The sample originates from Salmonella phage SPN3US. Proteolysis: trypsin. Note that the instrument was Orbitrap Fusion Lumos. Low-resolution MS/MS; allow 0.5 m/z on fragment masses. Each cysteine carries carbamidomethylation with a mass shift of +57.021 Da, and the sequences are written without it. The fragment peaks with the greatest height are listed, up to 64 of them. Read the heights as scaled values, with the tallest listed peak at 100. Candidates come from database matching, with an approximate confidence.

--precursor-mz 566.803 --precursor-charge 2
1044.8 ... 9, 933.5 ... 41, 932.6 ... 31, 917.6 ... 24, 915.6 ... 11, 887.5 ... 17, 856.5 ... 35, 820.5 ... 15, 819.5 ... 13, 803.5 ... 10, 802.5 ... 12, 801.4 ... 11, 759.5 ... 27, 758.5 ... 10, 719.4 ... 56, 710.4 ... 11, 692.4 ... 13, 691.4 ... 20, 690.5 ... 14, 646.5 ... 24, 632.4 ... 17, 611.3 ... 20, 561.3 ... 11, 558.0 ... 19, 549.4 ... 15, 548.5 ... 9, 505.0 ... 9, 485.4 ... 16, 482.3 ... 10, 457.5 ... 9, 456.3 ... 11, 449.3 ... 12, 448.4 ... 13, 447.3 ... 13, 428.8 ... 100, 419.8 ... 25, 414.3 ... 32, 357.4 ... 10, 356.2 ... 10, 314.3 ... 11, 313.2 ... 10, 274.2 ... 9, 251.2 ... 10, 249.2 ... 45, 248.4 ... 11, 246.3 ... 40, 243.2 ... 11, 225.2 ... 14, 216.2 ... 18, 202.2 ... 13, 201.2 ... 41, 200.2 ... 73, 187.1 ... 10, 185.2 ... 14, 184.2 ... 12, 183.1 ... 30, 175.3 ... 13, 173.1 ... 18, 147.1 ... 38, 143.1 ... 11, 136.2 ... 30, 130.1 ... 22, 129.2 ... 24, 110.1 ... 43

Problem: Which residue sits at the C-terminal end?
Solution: Lysine, K.

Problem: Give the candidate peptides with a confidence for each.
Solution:
- YLHSSGLEVK [0.99]

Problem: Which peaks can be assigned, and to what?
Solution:
110.1,imm H
129.2,y1-H2O
147.1,y1
246.3,y2
249.2,a2
414.3,b3
428.8,y8 2+
485.4,y9 2+
558.0,p-H2O 2+
632.4,y6
719.4,y7
758.5,b7
856.5,y8
887.5,b8

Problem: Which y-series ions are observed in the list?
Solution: y1, y2, y6, y7, y8 and y9.